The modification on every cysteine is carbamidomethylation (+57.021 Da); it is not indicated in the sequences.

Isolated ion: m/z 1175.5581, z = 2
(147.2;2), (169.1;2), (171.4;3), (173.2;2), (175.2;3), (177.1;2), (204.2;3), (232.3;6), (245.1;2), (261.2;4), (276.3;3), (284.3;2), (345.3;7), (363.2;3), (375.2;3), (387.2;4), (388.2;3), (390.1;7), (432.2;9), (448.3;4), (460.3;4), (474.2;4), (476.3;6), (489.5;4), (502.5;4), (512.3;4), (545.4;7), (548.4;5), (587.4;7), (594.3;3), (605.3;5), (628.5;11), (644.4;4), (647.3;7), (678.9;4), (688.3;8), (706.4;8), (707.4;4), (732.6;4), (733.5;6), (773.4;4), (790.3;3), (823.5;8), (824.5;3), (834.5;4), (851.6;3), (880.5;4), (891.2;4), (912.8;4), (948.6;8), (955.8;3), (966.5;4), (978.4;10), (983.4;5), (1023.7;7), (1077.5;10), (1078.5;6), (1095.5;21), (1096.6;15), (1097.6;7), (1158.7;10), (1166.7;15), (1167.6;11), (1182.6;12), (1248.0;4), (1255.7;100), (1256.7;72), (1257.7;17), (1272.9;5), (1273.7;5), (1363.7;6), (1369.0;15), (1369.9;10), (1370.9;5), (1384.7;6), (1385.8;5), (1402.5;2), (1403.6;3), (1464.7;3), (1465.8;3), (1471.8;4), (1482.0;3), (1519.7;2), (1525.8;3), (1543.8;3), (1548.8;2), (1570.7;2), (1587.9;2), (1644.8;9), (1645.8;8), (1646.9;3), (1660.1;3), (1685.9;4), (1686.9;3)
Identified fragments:
175.2 → y1
232.3 → y2
432.2 → y4
545.4 → y5
834.5 → y7
1158.7 → y10
1255.7 → y11
628.5 → y11 2+
1644.8 → y14
880.5 → y15 2+
363.2 → b4
476.3 → b5
706.4 → b7
966.5 → b9
1095.5 → b10
688.3 → b7-H2O
1077.5 → b10-H2O
177.1 → a2
448.3 → a5
1166.7 → prec-H2O 2+
707.4 → b7 iso1
1078.5 → b10-H2O iso1
1096.6 → b10 iso1
1256.7 → y11 iso1
1645.8 → y14 iso1
Ranking:
#1 GFTGIDDPYEPPLNCEISLGR (prob. 99%)
Modified residues: only the fixed ones; Calculated mass: 2349.0947 Da; Backbone bonds with an ion: 12 of 20; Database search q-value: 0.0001; Precursor neutral mass: 2349.102 Da; Residues the ladder does not order: G1-G4, P8-Y9, P12-N14, C15-E16, S18-L19

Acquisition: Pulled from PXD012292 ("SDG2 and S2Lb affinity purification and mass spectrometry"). Source species: Arabidopsis thaliana. Affinity purification-mass spectrometry was used to identify proteins interacting with the Arabidopsis histone H3K4 methyltransferase SDG2 and the COMPASS-like subunit S2Lb. Immunoprecipitates from myc-SDG2 and S2Lb-GFP expressing seedlings were compared with wild-type seedling controls across biological replicates. Proteins were cut into peptides with trypsin. MS instrument: Orbitrap Fusion. Fragments were measured at unit resolution, so match them within 0.5 m/z.